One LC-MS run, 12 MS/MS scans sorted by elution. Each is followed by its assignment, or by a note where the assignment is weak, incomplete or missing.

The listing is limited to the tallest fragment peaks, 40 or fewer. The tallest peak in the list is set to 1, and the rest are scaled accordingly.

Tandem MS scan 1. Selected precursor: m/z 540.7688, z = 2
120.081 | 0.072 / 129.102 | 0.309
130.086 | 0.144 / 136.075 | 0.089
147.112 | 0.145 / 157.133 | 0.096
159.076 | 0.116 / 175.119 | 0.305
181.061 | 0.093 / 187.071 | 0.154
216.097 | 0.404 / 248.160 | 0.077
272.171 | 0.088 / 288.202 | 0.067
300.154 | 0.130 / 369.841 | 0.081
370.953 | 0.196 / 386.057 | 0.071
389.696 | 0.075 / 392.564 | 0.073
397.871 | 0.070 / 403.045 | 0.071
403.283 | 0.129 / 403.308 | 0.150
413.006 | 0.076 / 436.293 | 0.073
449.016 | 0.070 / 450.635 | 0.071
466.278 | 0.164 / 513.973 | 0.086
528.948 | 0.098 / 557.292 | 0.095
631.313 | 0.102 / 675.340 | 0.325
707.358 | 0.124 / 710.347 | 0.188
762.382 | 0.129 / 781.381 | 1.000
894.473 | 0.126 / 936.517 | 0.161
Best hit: DALAEDYKR (prob. 0.99)
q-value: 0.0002
Measured neutral mass: 1079.523 Da
Annotated peaks: 136.08 = immonium Y | 159.08 = a2 | 175.12 = y1 | 187.07 = b2 | 300.15 = b3 | 466.28 = y3 | 710.35 = y5 | 781.38 = y6 | 894.47 = y7

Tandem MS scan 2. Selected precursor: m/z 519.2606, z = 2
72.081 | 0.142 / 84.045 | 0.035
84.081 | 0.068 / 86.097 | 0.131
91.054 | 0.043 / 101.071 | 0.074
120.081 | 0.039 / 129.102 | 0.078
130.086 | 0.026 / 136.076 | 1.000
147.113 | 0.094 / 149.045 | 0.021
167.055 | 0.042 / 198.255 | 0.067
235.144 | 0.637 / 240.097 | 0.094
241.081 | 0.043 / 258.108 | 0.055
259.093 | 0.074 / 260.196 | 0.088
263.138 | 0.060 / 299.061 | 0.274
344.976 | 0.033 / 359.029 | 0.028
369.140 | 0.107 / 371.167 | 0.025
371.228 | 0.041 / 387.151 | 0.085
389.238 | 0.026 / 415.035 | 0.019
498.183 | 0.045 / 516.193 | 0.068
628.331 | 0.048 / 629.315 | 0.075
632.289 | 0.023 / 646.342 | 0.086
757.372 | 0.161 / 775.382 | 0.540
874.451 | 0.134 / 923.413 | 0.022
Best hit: YVEQEELK (prob. 0.99)
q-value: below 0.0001
Measured neutral mass: 1036.507 Da
Annotated peaks: 72.08 = immonium V | 84.05 = immonium E-H2O | 84.08 = immonium K-NH3 | 86.10 = immonium L/I | 101.07 = immonium Q | 129.10 = y1-H2O | 130.09 = y1-NH3 | 136.08 = immonium Y | 147.11 = y1 | 235.14 = a2 | 240.10 = internal-EQ-H2O | 241.08 = internal-EE-H2O | 258.11 = internal-EQ | 259.09 = internal-EE | 260.20 = y2 | 263.14 = b2 | 369.14 = internal-EQE-H2O | 371.23 = y3-H2O | 387.15 = internal-EQE | 389.24 = y3 | 516.19 = internal-EQEE | 628.33 = y5-H2O | 629.32 = y5-NH3 | 646.34 = y5 | 757.37 = y6-H2O | 775.38 = y6 | 874.45 = y7

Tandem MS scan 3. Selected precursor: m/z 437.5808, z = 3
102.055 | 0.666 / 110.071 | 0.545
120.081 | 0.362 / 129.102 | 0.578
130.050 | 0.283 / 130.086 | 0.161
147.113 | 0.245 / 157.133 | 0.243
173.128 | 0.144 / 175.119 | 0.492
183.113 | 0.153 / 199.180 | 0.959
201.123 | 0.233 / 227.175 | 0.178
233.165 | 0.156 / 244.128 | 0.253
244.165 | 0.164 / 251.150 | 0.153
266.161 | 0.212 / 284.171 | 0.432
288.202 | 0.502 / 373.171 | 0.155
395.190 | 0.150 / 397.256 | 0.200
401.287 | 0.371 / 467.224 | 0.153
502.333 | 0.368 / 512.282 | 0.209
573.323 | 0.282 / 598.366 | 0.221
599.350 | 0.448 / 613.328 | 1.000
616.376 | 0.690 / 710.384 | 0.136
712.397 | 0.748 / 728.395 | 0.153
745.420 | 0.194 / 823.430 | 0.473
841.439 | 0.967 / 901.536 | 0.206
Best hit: LLSGVEVTDLHK (prob. 0.99)
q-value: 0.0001
Taxon: Schistosoma mansoni
Measured neutral mass: 1309.721 Da
Annotated peaks: 102.06 = immonium E | 110.07 = immonium H | 129.10 = y1-H2O | 130.09 = y1-NH3 | 147.11 = y1 | 173.13 = internal-LS-CO | 183.11 = internal-LS-H2O | 199.18 = a2 | 201.12 = internal-LS | 227.18 = b2 | 244.13 = internal-SGV | 251.15 = internal-LH | 266.16 = y2-H2O | 284.17 = y2 | 373.17 = internal-SGVE | 397.26 = y3 | 467.22 = internal-TDLH | 512.28 = y4 | 613.33 = y5 | 712.40 = y6 | 823.43 = y7-H2O | 841.44 = y7

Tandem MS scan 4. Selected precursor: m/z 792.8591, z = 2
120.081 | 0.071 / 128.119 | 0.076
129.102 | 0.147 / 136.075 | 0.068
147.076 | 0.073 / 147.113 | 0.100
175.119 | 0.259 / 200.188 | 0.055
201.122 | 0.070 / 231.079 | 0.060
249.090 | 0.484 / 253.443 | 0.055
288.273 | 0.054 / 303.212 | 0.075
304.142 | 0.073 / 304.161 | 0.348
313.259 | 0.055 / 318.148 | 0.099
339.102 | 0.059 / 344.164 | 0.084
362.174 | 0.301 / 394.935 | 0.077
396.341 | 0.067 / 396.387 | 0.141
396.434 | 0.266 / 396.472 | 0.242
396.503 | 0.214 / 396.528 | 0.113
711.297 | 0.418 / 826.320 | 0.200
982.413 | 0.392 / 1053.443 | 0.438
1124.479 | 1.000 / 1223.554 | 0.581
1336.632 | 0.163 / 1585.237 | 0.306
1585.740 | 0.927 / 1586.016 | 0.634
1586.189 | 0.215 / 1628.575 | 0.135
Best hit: M[Oxidation]TLVAAGVDYEDER (prob. 0.99)
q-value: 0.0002
Measured neutral mass: 1583.704 Da
Annotated peaks: 136.08 = immonium Y | 175.12 = y1 | 231.08 = b2-H2O | 249.09 = b2 | 304.16 = y2 | 344.16 = b3-H2O | 362.17 = b3 | 711.30 = y5 | 826.32 = y6 | 982.41 = y8 | 1053.44 = y9 | 1124.48 = y10 | 1223.55 = y11 | 1336.63 = y12

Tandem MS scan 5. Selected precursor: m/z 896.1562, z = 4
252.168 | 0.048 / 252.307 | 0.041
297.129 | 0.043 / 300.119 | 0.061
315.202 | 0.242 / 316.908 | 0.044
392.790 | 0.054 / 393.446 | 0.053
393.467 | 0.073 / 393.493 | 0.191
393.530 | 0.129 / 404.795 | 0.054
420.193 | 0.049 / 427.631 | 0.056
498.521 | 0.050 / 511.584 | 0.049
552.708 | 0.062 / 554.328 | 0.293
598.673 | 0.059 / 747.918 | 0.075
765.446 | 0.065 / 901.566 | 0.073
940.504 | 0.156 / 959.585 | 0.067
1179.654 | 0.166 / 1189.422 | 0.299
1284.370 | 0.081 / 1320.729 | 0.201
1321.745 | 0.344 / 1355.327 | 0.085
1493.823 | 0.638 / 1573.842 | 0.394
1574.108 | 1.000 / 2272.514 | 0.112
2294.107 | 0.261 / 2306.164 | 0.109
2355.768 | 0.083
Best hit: VDWDDEEDNAVPDSWDAEPPKDSVTSKPAAPAK (prob. 0.60)
Measured neutral mass: 3580.596 Da
Annotated peaks: 300.12 = internal-PDS | 315.20 = y3 | 554.33 = y6 | 1189.42 = b10 | 1493.82 = y15 | 2294.11 = y22

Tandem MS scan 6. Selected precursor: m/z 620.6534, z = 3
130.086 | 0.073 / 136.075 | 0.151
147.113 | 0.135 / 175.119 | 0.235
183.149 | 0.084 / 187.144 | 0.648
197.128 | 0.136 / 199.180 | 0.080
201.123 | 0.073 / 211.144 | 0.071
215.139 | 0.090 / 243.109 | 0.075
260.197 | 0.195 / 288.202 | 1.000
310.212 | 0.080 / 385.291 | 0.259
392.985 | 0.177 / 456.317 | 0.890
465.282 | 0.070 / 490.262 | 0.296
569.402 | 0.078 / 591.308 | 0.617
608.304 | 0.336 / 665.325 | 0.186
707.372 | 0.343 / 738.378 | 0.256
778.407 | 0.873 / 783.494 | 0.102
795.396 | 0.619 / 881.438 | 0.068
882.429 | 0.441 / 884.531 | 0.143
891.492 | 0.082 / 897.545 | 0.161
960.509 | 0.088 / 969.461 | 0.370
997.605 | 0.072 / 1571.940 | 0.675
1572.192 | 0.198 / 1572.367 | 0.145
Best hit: IIEHDVALSSGFTSDLR (prob. 0.99)
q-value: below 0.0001
Measured neutral mass: 1858.938 Da
Annotated peaks: 175.12 = y1 | 199.18 = a2 | 201.12 = internal-LS | 288.20 = y2 | 490.26 = y4 | 591.31 = y5 | 608.30 = b5 | 707.37 = b6 | 738.38 = y6 | 778.41 = b7 | 795.40 = y7 | 882.43 = y8 | 891.49 = b8 | 960.51 = b9-H2O | 969.46 = y9

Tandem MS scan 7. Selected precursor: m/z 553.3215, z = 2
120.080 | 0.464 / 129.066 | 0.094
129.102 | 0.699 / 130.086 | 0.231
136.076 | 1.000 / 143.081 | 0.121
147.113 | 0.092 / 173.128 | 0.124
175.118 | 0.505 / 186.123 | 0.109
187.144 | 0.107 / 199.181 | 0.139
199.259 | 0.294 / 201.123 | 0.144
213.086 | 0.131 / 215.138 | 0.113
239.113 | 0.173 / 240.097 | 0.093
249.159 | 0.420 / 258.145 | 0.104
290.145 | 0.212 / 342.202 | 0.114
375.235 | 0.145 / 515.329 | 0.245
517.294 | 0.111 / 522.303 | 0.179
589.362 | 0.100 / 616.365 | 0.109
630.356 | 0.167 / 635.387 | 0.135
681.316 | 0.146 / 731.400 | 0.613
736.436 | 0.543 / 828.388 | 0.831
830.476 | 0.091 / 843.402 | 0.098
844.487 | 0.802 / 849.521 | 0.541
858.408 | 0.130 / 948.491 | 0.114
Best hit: QQLTLFLSR (prob. 0.99)
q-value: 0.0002
Taxon: Schistosoma mansoni
Measured neutral mass: 1104.628 Da
Annotated peaks: 120.08 = immonium F | 175.12 = y1 | 239.11 = b2-H2O | 240.10 = b2-NH3 | 375.24 = y3 | 522.30 = y4 | 635.39 = y5 | 731.40 = b6 | 736.44 = y6 | 844.49 = b7 | 849.52 = y7

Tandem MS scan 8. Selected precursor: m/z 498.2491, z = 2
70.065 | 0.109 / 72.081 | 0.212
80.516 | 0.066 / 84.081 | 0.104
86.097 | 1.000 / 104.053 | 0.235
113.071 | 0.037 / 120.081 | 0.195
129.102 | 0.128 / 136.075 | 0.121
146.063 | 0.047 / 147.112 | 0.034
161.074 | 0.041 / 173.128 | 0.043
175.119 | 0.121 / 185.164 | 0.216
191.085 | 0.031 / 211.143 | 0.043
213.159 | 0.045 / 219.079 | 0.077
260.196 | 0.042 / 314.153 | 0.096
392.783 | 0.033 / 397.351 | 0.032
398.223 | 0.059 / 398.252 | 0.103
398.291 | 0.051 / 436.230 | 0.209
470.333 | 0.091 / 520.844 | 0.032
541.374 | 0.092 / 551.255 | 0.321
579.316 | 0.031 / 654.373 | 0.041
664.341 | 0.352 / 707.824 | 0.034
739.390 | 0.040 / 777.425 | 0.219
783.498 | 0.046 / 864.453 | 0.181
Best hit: MSLLDFNR (prob. 0.90)
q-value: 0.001
Taxon: Schistosoma mansoni
Measured neutral mass: 994.484 Da
Annotated peaks: 86.10 = immonium L/I | 104.05 = immonium M | 120.08 = immonium F | 175.12 = y1 | 191.09 = a2 | 219.08 = b2 | 314.15 = b3-H2O | 436.23 = y3 | 551.26 = y4 | 664.34 = y5 | 777.43 = y6 | 864.45 = y7

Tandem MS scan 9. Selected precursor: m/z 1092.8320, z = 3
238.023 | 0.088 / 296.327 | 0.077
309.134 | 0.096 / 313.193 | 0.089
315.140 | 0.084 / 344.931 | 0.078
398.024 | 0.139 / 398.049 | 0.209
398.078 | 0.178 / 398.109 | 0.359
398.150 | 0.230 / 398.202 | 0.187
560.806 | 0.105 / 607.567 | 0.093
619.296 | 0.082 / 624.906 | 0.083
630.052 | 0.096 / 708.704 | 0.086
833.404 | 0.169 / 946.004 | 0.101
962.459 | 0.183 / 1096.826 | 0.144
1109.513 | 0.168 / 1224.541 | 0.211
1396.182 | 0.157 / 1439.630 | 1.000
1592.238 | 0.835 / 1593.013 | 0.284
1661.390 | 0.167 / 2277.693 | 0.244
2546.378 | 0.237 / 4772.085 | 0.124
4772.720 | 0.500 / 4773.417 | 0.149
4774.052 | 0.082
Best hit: SASSIYQATGNTNSNDIISQDFESNQSLER (prob. 0.60)
Measured neutral mass: 3275.474 Da
Annotated peaks: 833.40 = y7 | 1109.51 = y9 | 1224.54 = y10 | 1439.63 = y12

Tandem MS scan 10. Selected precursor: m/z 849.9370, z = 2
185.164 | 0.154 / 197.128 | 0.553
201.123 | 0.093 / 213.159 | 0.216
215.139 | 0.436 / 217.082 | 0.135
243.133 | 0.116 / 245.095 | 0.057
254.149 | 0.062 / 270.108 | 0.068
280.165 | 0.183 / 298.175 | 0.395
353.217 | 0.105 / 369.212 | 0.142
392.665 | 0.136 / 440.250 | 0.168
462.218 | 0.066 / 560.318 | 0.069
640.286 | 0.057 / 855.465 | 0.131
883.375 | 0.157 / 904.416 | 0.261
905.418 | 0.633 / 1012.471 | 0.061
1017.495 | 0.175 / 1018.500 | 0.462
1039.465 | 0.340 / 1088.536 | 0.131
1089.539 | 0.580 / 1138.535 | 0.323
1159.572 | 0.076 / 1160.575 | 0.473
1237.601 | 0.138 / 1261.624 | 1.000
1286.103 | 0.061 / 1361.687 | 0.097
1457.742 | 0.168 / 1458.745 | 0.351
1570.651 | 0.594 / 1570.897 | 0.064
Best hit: EIPVTAAINDDNWIK (prob. 0.90)
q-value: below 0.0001
Taxon: Schistosoma mansoni
Measured neutral mass: 1697.859 Da
Annotated peaks: 215.14 = a2 | 243.13 = b2 | 560.32 = y4 | 904.42 = y7 | 1017.50 = y8 | 1088.54 = y9 | 1159.57 = y10

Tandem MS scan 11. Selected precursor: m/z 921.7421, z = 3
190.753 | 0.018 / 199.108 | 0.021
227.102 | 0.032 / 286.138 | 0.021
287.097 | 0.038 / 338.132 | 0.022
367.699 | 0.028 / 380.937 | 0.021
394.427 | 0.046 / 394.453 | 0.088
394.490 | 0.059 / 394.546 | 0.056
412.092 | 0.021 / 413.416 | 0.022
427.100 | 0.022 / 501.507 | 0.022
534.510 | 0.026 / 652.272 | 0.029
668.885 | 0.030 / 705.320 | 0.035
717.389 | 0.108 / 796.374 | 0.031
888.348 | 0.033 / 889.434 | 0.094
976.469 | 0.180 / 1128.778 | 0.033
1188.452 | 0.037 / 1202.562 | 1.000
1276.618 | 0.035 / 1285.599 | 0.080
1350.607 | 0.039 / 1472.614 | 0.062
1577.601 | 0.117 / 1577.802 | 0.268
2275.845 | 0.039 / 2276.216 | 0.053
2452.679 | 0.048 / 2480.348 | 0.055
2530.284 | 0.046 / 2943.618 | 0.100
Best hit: DGNWNSQDVDGLIM[Oxidation]PESGDSEQVVR (prob. 0.90)
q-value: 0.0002
Measured neutral mass: 2762.204 Da
Annotated peaks: 199.11 = internal-PE-CO | 227.10 = internal-PE | 286.14 = internal-DGL | 287.10 = b3 | 717.39 = y6 | 889.43 = y8 | 976.47 = y9 | 1188.45 = b11 | 1202.56 = y11 | 1285.60 = y12-CH4SO

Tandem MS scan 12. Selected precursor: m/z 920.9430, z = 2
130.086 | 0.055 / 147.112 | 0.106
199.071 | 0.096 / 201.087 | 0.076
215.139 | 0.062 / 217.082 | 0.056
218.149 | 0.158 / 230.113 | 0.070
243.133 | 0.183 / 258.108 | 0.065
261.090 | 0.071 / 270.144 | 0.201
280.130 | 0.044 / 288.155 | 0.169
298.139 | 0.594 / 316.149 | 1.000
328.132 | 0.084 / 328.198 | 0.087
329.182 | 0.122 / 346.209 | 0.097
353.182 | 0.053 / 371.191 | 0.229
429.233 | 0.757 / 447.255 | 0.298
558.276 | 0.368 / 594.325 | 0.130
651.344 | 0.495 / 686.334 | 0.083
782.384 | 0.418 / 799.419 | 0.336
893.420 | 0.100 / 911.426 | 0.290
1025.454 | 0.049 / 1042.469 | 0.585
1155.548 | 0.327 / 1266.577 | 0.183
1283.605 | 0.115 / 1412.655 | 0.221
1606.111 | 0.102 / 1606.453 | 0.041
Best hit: [Acetyl]-SSVLEQLMEMGFTQAK (prob. 0.99)
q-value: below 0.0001
Measured neutral mass: 1839.871 Da
Annotated peaks: 130.09 = y1-NH3 | 147.11 = y1 | 199.07 = b2-H2O | 215.14 = internal-LE-CO | 217.08 = b2 | 218.15 = y2 | 230.11 = internal-TQ | 243.13 = internal-LE | 258.11 = internal-EQ | 261.09 = internal-ME | 288.16 = a3 | 298.14 = b3-H2O | 316.15 = b3 | 328.20 = y3-H2O | 329.18 = y3-NH3 | 346.21 = y3 | 353.18 = internal-LEQ-H2O | 371.19 = internal-LEQ | 429.23 = b4 | 447.26 = y4 | 558.28 = b5 | 594.33 = y5 | 651.34 = y6 | 686.33 = b6 | 782.38 = y7 | 799.42 = b7 | 893.42 = y8-H2O | 911.43 = y8 | 1042.47 = y9 | 1155.55 = y10 | 1266.58 = y11-NH3 | 1283.61 = y11 | 1412.66 = y12

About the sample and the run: The sample was obtained from Schistosoma mansoni. Conditions of this sample: material: esophageal fragment of adult worm; time: adult, 45 days after mouse infection. Digested with trypsin. Tandem mass spectra were obtained on Q Exactive HF.